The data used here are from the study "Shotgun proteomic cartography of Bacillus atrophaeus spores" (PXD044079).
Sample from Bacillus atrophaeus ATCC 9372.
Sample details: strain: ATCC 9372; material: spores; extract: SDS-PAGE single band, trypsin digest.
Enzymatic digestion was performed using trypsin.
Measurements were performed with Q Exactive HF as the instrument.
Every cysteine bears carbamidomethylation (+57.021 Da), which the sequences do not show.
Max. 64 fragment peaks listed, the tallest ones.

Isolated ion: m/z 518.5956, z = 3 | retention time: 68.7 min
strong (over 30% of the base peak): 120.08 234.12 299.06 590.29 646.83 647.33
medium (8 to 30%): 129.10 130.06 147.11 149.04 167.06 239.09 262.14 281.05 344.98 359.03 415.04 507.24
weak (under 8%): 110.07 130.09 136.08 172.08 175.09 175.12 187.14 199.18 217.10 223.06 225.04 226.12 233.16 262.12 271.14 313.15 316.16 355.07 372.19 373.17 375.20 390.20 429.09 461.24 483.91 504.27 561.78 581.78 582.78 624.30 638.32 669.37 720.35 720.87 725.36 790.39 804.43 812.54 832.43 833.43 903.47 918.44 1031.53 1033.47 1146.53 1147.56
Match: NFLGDRLNYAQDK
Confidence: 0.99
Competing matches: n/a
Molecular formula: C68H104N20O22
Calculated mass: 1552.7634 Da
Share of listed intensity explained: 47%
Source protein: YmfJ (BATR1942_06245, A0ABN3Z8P2)
Residues: 12-24
Residues the ladder does not order: R6-N8
Matched peaks:
| m/z | ion |
|---|---|
| 120.08 | immonium F |
| 129.10 | y1-H2O |
| 130.09 | y1-NH3 |
| 136.08 | immonium Y |
| 147.11 | y1 |
| 234.12 | a2 |
| 262.12 | b2 |
| 262.14 | y2 |
| 372.19 | y3-H2O |
| 373.17 | y3-NH3 |
| 375.20 | b3 |
| 390.20 | y3 |
| 461.24 | y4 |
| 504.27 | y8^2 |
| 561.78 | y9^2 |
| 581.78 | y10-NH3^2 |
| 590.29 | y10^2 |
| 624.30 | y5 |
| 638.32 | y11-NH3^2 |
| 646.83 | b11^2 |
| 647.33 | b11^2 M+1 |
| 720.35 | y12^2 |
| 833.43 | y7-H2O |
| 1147.56 | b10-NH3 |